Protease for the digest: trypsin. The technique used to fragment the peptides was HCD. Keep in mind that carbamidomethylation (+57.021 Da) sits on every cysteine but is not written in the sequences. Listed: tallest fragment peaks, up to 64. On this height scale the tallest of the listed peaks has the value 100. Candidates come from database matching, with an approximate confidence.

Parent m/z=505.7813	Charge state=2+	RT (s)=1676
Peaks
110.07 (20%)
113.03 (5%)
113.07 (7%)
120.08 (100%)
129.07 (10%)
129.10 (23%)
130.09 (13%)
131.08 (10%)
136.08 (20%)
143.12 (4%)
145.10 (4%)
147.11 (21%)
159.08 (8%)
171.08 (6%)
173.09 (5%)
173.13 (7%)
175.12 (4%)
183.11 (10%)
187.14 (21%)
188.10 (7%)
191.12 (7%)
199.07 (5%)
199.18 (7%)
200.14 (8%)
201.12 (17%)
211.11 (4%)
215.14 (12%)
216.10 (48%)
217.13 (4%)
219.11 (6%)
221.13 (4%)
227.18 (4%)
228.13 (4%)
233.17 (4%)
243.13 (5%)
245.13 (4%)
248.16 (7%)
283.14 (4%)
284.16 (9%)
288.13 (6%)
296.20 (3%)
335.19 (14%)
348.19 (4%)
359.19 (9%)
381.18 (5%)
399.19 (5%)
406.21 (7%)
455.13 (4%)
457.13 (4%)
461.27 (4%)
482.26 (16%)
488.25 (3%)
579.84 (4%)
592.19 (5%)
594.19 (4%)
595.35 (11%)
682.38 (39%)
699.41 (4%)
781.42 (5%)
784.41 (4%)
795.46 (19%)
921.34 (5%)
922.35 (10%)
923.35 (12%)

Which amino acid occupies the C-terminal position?
K, lysine.

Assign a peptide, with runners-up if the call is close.
TNISIFSTK [99%]

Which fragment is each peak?
147.11 y1 | 248.16 y2 | 335.19 y3 | 482.26 y4 | 595.35 y5 | 682.38 y6 | 795.46 y7 | 216.10 b2 | 129.10 y1-H2O | 130.09 y1-NH3 | 199.07 b2-NH3 | 399.19 b4-NH3 | 188.10 a2 | 173.13 internal IS-CO | 183.11 internal IS-H2O | 200.14 internal NI-CO | 201.12 internal IS | 228.13 internal NI | 120.08 Imm-F